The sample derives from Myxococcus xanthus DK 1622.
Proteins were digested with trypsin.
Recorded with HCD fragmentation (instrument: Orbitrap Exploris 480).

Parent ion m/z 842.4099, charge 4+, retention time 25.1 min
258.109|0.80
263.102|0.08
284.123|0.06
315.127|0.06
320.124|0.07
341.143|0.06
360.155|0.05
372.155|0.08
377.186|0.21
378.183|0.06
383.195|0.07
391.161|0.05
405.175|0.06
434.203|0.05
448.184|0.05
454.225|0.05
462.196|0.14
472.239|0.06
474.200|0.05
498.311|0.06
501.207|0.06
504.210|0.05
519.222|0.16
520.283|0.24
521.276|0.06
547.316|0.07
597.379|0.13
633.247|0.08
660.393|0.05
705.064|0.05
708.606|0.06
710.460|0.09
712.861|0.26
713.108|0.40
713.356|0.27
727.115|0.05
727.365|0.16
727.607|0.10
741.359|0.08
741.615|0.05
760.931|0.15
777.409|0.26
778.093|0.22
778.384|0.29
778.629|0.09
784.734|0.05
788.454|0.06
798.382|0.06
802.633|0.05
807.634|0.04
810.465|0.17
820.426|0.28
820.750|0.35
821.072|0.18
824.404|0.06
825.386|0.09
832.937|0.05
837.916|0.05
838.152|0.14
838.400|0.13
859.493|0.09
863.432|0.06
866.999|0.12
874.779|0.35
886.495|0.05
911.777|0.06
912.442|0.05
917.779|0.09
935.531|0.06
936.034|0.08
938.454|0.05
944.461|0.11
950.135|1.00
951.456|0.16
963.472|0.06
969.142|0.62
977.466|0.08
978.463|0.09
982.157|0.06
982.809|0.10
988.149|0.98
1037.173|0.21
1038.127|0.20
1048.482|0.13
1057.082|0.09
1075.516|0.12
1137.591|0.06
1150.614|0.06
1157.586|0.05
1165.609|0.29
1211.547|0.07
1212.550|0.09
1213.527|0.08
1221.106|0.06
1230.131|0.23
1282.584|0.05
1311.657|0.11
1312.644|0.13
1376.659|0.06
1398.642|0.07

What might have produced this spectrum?
AADFGGPEYEGC[Carbamidomethyl]NEHLVLTRPELVESIHAR, probability 99%

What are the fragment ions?
1150.614: y10, 760.931: y13(2+), 810.465: y14(2+), 866.999: y15(2+), 935.531: y16(2+), 1057.082: y18(2+), 705.064: y18(3+), 1165.609: y20(2+), 777.409: y20(3+), 1230.131: y21(2+), 820.426: y21(3+), 1311.657: y22(2+), 874.779: y22(3+), 917.779: y23(3+), 950.135: y24(3+), 969.142: y25(3+), 988.149: y26(3+), 1037.173: y27(3+), 1075.516: y28(3+), 258.109: b3, 405.175: b4, 462.196: b5, 519.222: b6, 1221.106: y21-18(2+), 501.207: b6-18, 1213.527: b22-17(2+), 434.203: a5, 837.916: prec-18(4+), 838.152: prec-17(4+), 263.102: internal DF, 284.123: internal GPE, 320.124: internal DFG, 341.143: internal GGPE, 391.161: internal ADFG, 838.400: prec-17(4+) M+1, 936.034: y16(2+) M+1

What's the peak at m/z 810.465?
m/z 810.465 = y14(2+); the last 14 residues (VLTRPELVESIHAR), charge 2+.

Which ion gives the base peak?
Identity of m/z 950.135: y24(3+) - the last 24 residues (PEYEGCNEHLVLTRPELVESIHAR), charge 3+.